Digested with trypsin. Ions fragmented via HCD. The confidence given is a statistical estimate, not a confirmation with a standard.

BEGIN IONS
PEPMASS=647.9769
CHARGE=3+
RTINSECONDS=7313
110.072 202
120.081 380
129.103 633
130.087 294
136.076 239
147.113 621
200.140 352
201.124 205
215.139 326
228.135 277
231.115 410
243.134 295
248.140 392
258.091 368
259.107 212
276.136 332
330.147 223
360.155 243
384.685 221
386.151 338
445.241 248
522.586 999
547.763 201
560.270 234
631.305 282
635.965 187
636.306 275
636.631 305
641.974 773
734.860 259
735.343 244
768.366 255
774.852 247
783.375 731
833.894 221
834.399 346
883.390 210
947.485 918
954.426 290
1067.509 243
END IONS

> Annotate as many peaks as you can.
y(1) (147.113), y(4) (445.241), y(5) (560.270), y(6) (631.305), y(7) (768.366), y(7)^2 (384.685), y(8) (883.390), y(9) (954.426), y(10) (1067.509), y(14)^2 (783.375), y(14)^3 (522.586), y(15)^2 (833.894), b(2) (276.136), y(1)-H2O (129.103), y(1)-NH3 (130.087), y(14)-NH3^2 (774.852), b(2)-NH3 (259.107), b(3)-NH3 (360.155), a(2) (248.140), prec-H2O^3 (641.974), int. PC[Carbamidomethyl] (258.091), int. PC[Carbamidomethyl]Q (386.151), H immonium (110.072), F immonium (120.081), y(15)^2+i (834.399)

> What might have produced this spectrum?
QFTPC[Carbamidomethyl]QLLADHAN[Deamidated]SPNK
Posterior probability: 0.90
Close rivals: QFTPC[Carbamidomethyl]QLLADHANSPN[Deamidated]K (confidence 0.10)